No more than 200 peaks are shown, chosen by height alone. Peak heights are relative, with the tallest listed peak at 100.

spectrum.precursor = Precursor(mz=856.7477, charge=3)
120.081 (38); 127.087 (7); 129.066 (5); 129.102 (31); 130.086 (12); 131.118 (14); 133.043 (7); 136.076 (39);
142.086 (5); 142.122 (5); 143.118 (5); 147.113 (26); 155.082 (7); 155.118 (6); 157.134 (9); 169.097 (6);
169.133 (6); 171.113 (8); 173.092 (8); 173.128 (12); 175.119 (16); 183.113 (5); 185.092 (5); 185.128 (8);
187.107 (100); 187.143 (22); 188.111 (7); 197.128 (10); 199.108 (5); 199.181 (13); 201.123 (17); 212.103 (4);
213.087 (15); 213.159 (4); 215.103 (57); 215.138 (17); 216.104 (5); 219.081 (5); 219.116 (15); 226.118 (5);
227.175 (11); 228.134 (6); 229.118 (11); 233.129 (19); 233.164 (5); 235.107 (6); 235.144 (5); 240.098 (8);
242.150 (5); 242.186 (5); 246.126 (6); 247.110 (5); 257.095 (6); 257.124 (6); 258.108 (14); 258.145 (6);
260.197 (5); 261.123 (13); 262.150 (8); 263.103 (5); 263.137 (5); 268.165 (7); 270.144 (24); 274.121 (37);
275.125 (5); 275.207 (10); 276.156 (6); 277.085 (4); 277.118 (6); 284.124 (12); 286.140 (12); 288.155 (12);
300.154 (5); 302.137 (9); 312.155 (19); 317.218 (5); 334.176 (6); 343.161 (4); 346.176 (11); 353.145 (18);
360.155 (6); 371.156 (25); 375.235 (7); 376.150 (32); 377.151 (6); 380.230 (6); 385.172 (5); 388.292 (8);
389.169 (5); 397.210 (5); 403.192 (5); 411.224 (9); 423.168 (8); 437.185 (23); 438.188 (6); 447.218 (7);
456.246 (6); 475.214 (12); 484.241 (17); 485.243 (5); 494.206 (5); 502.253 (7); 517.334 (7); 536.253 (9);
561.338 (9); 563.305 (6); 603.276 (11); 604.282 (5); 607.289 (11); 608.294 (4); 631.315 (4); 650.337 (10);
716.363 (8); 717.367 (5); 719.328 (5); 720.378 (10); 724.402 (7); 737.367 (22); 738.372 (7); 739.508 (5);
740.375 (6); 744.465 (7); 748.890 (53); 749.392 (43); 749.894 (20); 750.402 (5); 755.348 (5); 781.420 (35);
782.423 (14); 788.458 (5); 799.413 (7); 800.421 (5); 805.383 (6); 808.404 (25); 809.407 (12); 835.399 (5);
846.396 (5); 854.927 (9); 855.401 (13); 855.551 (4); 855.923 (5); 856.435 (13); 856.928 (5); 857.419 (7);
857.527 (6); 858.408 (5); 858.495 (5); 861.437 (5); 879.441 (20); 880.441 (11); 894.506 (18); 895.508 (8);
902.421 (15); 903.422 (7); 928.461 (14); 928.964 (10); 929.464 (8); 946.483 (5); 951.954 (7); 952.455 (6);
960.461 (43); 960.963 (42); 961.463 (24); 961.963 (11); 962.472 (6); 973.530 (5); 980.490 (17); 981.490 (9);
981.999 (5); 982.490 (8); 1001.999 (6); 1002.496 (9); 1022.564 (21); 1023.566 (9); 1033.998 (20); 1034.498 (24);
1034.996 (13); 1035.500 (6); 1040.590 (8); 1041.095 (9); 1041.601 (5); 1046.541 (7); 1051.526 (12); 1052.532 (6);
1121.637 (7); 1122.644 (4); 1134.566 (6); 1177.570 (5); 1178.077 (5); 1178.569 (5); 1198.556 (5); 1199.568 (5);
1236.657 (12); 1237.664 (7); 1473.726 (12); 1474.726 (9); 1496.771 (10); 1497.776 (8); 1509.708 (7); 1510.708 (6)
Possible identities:
#1 DVSSLFPDVVNC[+57.0215]M[+15.9949]QTDNLELKK, high, 90%
Monoisotopic mass: 2567.2247 Da; Precursor error: -1.4 ppm; Explained intensity: 30%; Bond coverage: 11 of 21; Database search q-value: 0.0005; Measured neutral mass: 2567.221 Da; Order not shown by the fragments: D1-V2, F6-V9, N11-D16, N17-L18
Ion assignments:
120.081 immonium F
129.102 y1-H2O
130.086 y1-NH3
133.043 immonium C(cam)
147.113 y1
187.107 a2
188.111 a2 isotope
215.103 b2
216.104 b2 isotope
270.144 internal SSL-H2O
275.207 y2
284.124 b3-H2O
288.155 internal SSL
302.137 b3
312.155 internal PDV
343.161 internal DNL
360.155 internal FPD
371.156 b4-H2O
377.151 internal M[+15.9949]QT
388.292 y3
389.169 b4
411.224 internal PDVV
484.241 b5-H2O
485.243 b5-H2O isotope
502.253 b5
517.334 y4
631.315 b6-H2O
744.465 y6
755.348 y12++
951.954 y16-NH3++
952.455 y16-NH3++ isotope
960.461 b9
961.463 b9 isotope
962.472 b9 2nd isotope
1001.999 y17-CH4SO++
1002.496 y17-CH4SO++ isotope
1033.998 y17++
1034.498 y17++ isotope
1034.996 y17++ 2nd isotope
1035.500 y17++ 3rd isotope
1177.570 y20++
1178.077 y20++ isotope
1178.569 y20++ 2nd isotope
1509.708 y12
1510.708 y12 isotope

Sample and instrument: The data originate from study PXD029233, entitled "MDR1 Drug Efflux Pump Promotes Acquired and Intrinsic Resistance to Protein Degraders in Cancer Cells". The sample analysed here came from Homo sapiens. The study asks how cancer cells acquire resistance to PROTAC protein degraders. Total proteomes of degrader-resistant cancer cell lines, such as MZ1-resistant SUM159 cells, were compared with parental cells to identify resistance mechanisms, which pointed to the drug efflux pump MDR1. Experimental condition: strain: SUM159; material: cancer cells; resistance: MZ1-resistant; extract: total proteome. Enzymatic digestion was performed using trypsin. MS2 fragmentation method: HCD.